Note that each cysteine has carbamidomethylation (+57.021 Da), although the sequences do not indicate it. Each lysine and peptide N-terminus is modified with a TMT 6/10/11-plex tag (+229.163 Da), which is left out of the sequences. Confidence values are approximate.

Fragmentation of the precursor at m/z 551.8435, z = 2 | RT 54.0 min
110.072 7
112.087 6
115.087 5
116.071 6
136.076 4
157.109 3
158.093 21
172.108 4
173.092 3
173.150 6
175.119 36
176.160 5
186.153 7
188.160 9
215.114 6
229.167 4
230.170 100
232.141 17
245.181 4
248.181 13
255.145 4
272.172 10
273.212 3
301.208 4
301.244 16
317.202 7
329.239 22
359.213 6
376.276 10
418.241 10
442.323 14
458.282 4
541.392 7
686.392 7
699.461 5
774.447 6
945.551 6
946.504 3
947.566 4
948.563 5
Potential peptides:
  VLVTGATGR (high, 99%)
Elemental formula: C45[13C]4H88N13[15N]O14 | Calculated monoisotopic mass: 1101.6709 Da | Intensity explained: 62% | Bond coverage: 6 of 8 | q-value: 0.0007 | Neutral mass: 1101.672 Da | Stretches of unproven order: T4-G5, A6-T7
Marked peaks:
immonium R-NH3: 112.087
y1-H2O: 157.109
y1-NH3: 158.093
y1: 175.119
y2-NH3: 215.114
tag ion: 230.170
y2: 232.141
a1: 301.244
b1: 329.239
b2: 442.323
b3: 541.392
b5: 699.461
y8: 774.447

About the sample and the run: organism=Emiliania huxleyi. Enzymatic digestion was performed using trypsin. Data were collected with HCD fragmentation on Q Exactive HF.